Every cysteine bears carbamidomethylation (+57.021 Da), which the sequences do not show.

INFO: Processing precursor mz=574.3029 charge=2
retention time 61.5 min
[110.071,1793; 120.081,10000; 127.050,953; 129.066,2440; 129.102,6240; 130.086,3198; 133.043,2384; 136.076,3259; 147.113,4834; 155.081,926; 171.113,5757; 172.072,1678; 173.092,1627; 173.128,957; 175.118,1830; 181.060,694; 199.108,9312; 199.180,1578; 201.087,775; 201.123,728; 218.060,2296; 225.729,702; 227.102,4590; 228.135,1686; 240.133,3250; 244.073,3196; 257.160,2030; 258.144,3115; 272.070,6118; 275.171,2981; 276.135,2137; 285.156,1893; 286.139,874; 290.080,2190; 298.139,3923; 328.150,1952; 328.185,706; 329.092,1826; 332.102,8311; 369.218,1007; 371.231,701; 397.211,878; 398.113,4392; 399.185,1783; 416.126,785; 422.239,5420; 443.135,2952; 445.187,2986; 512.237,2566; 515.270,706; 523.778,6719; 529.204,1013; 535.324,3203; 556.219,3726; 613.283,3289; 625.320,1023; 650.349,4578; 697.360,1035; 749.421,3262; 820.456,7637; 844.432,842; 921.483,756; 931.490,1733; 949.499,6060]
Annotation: 147.113 y1 | 275.171 y2 | 422.239 y3 | 535.324 y4 | 650.349 y5 | 749.421 y6 | 820.456 y7 | 949.499 y8 | 523.778 y9²⁺ | 199.108 b2 | 328.150 b3 | 399.185 b4 | 613.283 b6 | 129.102 y1-H2O | 130.086 y1-NH3 | 257.160 y2-H2O | 258.144 y2-NH3 | 931.490 y8-H2O | 515.270 y9-NH3²⁺ | 171.113 a2 | 173.092 int. EA-CO | 201.087 int. EA | 227.102 int. PE | 276.135 int. FQ | 286.139 int. AVD | 298.139 int. PEA | 328.185 int. VDI | 397.211 int. PEAV | 512.237 int. PEAVD | 625.320 int. PEAVDI | 120.081 imm. F
Proposed sequence: TPEAVDIFQK [almost certain]
Modifications: none
Calculated mass: 1146.5921 Da
Intensity explained: 61%
Cleavages seen: 9 of 9
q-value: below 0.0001
From protein: ER membrane protein complex subunit 1 (A0A3Q7HWY2)
Position in protein: 628-637
Taxon: Solanum lycopersicum

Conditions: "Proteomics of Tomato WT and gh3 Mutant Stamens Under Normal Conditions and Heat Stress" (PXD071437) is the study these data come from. The sample under study is from Solanum lycopersicum. Proteomes of tomato Micro-Tom wild type and gh3 mutant stamens are compared. Stamens from 10 mm buds were sampled under normal conditions and after 5 days of heat stress. The design tests genotype and heat effects. Recorded for this sample: strain: Micro-Tom; material: stamens from 10 mm floral buds. The proteins had been digested by trypsin. MS instrument: Q Exactive.